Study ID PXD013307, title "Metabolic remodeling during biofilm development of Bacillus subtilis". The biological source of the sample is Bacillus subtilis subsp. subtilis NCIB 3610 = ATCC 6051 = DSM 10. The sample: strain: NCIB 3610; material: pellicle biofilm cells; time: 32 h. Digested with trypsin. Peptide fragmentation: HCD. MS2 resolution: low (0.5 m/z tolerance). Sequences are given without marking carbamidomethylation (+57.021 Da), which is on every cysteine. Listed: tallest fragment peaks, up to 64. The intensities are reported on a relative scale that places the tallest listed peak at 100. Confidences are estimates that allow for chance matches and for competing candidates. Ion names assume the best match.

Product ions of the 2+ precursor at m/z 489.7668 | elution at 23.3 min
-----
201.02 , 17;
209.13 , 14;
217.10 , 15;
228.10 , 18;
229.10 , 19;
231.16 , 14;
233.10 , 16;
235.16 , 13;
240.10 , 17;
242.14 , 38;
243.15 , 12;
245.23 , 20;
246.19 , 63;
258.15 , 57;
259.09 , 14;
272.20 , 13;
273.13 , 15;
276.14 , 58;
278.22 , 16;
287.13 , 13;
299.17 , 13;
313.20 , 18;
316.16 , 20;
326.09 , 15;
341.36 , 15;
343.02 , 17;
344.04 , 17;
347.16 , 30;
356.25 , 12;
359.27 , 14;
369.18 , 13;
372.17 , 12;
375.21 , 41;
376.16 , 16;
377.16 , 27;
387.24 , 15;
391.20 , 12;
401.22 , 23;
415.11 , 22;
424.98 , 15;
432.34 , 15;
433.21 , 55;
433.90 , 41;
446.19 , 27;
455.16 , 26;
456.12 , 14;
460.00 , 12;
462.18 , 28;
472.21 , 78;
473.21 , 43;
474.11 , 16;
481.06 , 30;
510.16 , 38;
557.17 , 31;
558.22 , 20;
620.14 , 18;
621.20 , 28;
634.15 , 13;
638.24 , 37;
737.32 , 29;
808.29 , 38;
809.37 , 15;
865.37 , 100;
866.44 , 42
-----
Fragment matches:
242.14	b3
276.14	y2
347.16	y3
369.18	y6^2+
433.21	y8^2+
481.06	prec-H2O^2+
510.16	y4
621.20	y5-NH3
638.24	y5
737.32	y6
808.29	y7
809.37	y7 isotope
865.37	y8
866.44	y8 isotope
First choice: LGAVQYAEK [very high]
Precursor mass error: +0.9 ppm | Matched intensity: 34% | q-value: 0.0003 | Protein match: Uncharacterized protein YhbB (yhbB, O31589) | Position in protein: 152-160 | Taxon: Bacillus subtilis